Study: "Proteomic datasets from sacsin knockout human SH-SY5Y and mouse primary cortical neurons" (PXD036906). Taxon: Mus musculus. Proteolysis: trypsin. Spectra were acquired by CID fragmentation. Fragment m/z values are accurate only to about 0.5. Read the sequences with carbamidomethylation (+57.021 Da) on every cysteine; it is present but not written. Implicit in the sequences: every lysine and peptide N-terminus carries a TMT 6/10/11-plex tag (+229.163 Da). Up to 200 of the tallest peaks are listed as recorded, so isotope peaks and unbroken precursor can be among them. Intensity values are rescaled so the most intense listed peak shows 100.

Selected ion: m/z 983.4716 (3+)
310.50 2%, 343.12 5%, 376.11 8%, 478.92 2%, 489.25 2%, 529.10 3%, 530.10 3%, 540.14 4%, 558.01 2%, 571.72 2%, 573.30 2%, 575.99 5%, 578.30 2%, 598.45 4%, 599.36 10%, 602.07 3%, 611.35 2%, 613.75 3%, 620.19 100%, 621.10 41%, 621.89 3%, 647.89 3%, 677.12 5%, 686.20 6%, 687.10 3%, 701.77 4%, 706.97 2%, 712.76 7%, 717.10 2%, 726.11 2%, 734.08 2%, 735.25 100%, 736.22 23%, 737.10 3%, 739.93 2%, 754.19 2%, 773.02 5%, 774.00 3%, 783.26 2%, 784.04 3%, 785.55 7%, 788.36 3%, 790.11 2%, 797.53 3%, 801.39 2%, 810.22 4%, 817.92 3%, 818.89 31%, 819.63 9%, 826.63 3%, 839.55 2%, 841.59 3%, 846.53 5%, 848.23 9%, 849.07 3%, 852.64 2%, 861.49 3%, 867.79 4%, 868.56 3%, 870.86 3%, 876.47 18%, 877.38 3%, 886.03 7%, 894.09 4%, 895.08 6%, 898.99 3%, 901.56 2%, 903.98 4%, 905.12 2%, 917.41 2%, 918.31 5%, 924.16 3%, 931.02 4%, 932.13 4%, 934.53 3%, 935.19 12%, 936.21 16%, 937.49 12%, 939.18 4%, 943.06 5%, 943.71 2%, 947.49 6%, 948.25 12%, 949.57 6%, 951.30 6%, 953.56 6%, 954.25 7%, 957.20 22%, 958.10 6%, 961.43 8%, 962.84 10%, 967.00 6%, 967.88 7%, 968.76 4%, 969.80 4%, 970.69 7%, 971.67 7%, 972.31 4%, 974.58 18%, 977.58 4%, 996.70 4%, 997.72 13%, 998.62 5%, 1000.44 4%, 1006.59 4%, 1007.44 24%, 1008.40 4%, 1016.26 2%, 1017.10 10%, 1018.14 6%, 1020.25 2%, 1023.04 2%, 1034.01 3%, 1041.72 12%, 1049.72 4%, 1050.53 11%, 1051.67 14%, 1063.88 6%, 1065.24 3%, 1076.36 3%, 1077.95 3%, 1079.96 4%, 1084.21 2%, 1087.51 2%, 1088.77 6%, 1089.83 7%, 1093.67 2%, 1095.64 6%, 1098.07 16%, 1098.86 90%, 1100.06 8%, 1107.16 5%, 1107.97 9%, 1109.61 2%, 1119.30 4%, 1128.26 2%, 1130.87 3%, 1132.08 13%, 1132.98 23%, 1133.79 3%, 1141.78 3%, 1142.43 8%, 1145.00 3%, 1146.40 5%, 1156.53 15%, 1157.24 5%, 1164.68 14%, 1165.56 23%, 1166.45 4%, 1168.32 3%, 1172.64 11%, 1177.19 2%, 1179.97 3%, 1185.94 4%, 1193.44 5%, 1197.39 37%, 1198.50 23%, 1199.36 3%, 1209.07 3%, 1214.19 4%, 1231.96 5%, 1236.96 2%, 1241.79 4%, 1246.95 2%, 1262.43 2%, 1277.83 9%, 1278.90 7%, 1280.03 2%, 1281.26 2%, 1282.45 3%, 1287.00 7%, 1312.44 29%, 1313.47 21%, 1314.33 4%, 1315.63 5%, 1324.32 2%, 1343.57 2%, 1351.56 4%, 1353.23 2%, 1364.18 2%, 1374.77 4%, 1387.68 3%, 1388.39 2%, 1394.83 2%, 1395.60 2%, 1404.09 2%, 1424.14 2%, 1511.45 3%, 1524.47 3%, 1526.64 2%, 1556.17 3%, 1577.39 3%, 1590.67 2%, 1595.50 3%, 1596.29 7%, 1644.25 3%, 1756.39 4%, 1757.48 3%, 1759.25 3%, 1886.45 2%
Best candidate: LSQQSYNFDPDACEESLDPFK
Certainty: very high, 99%
Not ruled out: n/a
Monoisotopic mass: 2947.3951 Da
Share of listed intensity explained: 47%
Bond coverage: 13 of 20
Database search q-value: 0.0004
Organism: Mus musculus
Neutral mass: 2947.393 Da
Fragment assignments: 343.12 b1; 376.11 y1; 540.14 b3-H2O; 599.36 b8²⁺; 620.19 y3; 621.10 y3 M+1; 686.20 b4; 687.10 b4 M+1; 735.25 y4; 736.22 y4 M+1; 818.89 y12²⁺; 848.23 y5; 849.07 y5 M+1; 876.47 y13²⁺; 936.21 b6; 997.72 y15-H2O²⁺; 1007.44 b15²⁺; 1041.72 b16-H2O²⁺; 1050.53 b16²⁺ or b7; 1098.86 b17-H2O²⁺ or b17-NH3²⁺; 1132.08 y17²⁺; 1164.68 b18²⁺; 1193.44 y8; 1197.39 b8; 1198.50 b8 M+1; 1277.83 b20-H2O²⁺; 1312.44 b9; 1313.47 b9 M+1; 1524.47 b11; 1595.50 b12